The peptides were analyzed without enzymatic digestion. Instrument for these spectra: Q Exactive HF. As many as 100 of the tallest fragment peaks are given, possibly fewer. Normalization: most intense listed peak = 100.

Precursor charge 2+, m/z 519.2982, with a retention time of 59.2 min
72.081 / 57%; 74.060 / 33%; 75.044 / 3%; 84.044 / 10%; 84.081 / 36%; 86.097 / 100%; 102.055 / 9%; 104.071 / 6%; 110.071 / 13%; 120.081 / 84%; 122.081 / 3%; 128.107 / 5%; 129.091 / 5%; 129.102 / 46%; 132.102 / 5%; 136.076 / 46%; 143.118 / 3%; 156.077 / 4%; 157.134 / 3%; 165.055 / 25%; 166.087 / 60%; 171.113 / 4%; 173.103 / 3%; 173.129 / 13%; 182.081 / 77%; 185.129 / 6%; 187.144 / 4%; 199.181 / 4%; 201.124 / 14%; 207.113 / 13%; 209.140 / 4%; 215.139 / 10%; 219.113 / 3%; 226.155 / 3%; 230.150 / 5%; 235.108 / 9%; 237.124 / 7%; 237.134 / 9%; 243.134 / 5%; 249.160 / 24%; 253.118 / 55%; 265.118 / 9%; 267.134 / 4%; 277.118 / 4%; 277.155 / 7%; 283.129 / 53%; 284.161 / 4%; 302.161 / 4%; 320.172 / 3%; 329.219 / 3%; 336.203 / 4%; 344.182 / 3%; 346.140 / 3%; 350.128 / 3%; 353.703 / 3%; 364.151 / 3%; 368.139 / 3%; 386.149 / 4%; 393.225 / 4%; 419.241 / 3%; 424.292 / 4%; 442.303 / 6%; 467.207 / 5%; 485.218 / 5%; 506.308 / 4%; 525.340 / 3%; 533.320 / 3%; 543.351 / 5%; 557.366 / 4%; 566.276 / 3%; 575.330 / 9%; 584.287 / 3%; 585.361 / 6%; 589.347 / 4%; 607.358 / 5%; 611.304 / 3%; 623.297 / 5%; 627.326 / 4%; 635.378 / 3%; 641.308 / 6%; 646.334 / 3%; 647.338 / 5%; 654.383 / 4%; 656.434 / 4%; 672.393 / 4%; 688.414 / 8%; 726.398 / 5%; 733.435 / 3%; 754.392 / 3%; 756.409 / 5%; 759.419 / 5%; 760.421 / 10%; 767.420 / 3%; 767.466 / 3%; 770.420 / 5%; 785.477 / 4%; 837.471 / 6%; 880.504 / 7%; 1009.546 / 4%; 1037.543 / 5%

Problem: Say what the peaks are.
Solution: {"166.087": "y1+", "253.118": "y2+", "837.471": "y7+", "419.241": "y7++", "201.124": "b2+", "329.219": "b3+", "442.303": "b4+", "543.351": "b5+", "656.434": "b6+", "785.477": "b7+", "235.108": "y2-H2O+", "364.151": "y3-H2O+", "424.292": "b4-H2O+", "525.340": "b5-H2O+", "767.466": "b7-H2O+", "173.129": "a2+", "344.182": "int TLE", "72.081": "Imm-V", "74.060": "Imm-T", "84.044": "Imm-E-H2O", "84.081": "Imm-K-NH3", "86.097": "Imm-L/I", "102.055": "Imm-E", "120.081": "Imm-F"}

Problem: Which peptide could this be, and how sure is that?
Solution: VTKITLESF
Conf.: 99%
Not ruled out: -

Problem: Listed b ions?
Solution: b2, b3, b4, b5, b6 and b7.

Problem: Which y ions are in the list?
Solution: y1, y2 and y7.